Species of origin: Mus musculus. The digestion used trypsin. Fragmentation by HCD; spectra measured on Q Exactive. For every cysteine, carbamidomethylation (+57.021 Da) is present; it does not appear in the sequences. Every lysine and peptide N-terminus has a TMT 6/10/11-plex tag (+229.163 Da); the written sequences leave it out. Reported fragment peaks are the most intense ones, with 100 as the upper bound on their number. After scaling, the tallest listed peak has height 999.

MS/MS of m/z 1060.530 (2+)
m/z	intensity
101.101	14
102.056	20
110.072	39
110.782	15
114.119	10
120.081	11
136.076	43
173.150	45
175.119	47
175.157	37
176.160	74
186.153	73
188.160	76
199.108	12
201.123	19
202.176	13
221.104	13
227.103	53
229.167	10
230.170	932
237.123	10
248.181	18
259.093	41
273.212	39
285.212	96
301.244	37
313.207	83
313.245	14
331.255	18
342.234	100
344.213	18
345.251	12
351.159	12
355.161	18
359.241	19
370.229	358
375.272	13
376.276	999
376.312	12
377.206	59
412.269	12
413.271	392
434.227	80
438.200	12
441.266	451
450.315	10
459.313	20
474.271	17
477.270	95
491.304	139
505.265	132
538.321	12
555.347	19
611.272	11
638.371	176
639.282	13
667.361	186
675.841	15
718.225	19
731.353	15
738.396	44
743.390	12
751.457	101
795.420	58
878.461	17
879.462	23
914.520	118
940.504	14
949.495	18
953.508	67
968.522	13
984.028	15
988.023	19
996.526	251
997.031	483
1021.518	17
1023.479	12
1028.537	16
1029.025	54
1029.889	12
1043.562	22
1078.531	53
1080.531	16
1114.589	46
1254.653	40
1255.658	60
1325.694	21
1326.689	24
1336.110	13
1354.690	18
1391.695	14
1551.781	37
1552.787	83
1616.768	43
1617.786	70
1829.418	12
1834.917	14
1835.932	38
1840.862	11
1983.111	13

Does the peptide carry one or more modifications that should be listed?
Yes. Modification entry: oxidation on M1 and oxidation on M8.

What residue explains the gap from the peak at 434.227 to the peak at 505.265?
The interval measures 71.038 and matches alanine (A), residue mass 71.037.

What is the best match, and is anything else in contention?
M[Oxidation]GAPEAGM[Oxidation]AEYLFDK, 99%

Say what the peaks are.
376.28 (y(1)), 491.30 (y(2)), 638.37 (y(3)), 751.46 (y(4)), 914.52 (y(5)), 1043.56 (y(6)), 1114.59 (y(7)), 377.21 (b(1)), 434.23 (b(2)), 505.27 (b(3)), 474.27 (y(2)-NH3), 1254.65 (y(9)-CH4SO), 1325.69 (y(10)-CH4SO), 1551.78 (y(12)-CH4SO), 370.23 (b(2)-CH4SO), 441.27 (b(3)-CH4SO), 538.32 (b(4)-CH4SO), 667.36 (b(5)-CH4SO), 738.40 (b(6)-CH4SO), 795.42 (b(7)-CH4SO), 477.27 (a(3)), 355.16 (internal GAPE), 102.06 (immonium E), 120.08 (immonium F), 136.08 (immonium Y), 230.17 (whole tag), 1255.66 (y(9)-CH4SO+i), 1326.69 (y(10)-CH4SO+i)

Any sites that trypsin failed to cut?
None.

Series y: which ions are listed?
y1, y2, y3, y4, y5, y6 and y7.